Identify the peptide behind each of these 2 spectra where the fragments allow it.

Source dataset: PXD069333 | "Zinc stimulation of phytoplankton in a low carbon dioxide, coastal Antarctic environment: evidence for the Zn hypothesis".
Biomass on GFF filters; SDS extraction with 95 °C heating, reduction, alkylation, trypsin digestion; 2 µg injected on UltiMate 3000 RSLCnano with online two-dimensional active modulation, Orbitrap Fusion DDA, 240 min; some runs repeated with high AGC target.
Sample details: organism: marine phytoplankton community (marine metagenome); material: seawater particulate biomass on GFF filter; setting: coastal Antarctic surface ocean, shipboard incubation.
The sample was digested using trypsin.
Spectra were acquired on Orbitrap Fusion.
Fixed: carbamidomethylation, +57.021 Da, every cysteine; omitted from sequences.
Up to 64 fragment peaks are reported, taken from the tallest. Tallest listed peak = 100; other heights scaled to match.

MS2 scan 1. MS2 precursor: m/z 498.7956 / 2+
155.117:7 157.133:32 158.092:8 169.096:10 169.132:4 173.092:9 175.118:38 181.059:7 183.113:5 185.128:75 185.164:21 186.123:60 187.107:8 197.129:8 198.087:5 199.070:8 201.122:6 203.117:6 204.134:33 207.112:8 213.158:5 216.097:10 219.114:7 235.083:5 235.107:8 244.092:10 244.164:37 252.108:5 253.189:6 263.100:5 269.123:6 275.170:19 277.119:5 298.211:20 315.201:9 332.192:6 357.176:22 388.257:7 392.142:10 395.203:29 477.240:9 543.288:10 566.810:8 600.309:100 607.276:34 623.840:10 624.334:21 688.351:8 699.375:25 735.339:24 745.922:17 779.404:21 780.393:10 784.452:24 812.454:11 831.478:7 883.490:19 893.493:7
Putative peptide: IAIVGPNGAGK
Confidence in the match: speculative, 25%
Alternatives: IALVGPNGAGK (speculative, 25%); LALVGPNGAGK (speculative, 25%); something unlisted (speculative, 25%)
Assigned peaks under the best match:
157.13: a2+
185.13: b2+
186.12: y2-H2O+
187.11: y2-NH3+
204.13: y2+
269.12: internal GPN
275.17: y3+
298.21: b3+
332.19: y4+
543.29: y6+
600.31: y7+
699.38: y8+
812.45: y9+
883.49: y10+

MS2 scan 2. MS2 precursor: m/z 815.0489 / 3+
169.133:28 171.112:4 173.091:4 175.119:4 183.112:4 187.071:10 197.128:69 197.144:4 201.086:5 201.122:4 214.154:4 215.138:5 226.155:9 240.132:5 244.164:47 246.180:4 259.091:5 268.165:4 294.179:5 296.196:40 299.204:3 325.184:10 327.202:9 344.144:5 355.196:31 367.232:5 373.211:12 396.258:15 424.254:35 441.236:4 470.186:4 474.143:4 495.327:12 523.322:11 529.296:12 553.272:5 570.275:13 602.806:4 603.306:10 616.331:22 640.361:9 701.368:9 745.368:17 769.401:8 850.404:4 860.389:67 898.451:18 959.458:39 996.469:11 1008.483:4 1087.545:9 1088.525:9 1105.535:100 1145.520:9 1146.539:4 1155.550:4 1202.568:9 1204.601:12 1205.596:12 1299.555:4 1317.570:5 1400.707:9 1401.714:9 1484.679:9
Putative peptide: AEKPTIEEIDDGGEVDESGVEPK
Confidence in the match: fair, 75%
Alternatives: something unlisted (speculative, 25%)
Assigned peaks:
173.09: a2+
201.09: b2+
226.16: y2-H2O+
244.16: y2+
327.20: internal KPT
344.14: internal IDD
355.20: y3-H2O+
373.21: y3+
529.30: y5+
570.28: internal PTIEE
616.33: y6+
640.36: b6+
745.37: y7+
769.40: b7+
860.39: y8+
898.45: b8+
959.46: y9+
1088.53: y10+
1145.52: y11+
1202.57: y12+
1299.56: y13-H2O+
1317.57: y13+
1484.68: b14+